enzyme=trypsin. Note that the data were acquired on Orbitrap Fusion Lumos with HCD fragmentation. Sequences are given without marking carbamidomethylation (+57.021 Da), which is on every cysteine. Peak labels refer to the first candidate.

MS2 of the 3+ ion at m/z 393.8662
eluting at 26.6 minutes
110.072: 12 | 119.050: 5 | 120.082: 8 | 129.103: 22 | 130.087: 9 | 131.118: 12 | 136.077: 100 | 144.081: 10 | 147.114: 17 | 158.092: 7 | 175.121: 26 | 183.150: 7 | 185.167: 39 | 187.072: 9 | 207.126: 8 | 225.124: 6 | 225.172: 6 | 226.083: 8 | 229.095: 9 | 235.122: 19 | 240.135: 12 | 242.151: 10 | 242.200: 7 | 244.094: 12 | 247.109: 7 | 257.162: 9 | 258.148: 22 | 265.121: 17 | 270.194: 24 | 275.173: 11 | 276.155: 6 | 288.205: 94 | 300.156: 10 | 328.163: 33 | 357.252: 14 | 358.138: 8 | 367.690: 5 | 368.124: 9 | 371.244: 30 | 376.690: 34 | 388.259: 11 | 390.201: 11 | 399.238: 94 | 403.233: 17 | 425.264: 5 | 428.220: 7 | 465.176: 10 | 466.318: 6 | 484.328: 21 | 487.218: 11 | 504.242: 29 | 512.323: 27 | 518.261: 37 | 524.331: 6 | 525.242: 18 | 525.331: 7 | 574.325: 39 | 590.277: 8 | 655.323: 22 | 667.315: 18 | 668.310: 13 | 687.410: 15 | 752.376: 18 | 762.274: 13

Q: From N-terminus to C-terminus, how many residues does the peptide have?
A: Number of residues: 10.

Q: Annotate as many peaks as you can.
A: y1 +R 175.121; y2 +L 288.205; y3 +D 403.233; y4 +N(+0.98) 518.261; y5 +H 655.323; y5++ 328.163; y6 +P 752.376; y6++ 376.690; b2 +LQ 242.151; b4 +DA 428.220; y1-NH3 158.092; y2-H2O 270.194; y6-H2O++ 367.690; y9-NH3++ 525.242; b2-NH3 225.124; int(HN(+0.98)D) 368.124; int(PHN(+0.98)D) 465.176; immonium H 110.072

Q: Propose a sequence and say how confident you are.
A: {"LQDAPHN(+0.98)DLR": "99%"}

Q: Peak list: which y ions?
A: y1, y2, y3, y4, y5 and y6.

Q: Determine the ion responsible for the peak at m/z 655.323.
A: mz=655.323; ion=y5; description=the last 5 residues (HNDLR), charge 1+

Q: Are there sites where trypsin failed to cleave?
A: Count: 0.

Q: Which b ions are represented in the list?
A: b2 and b4.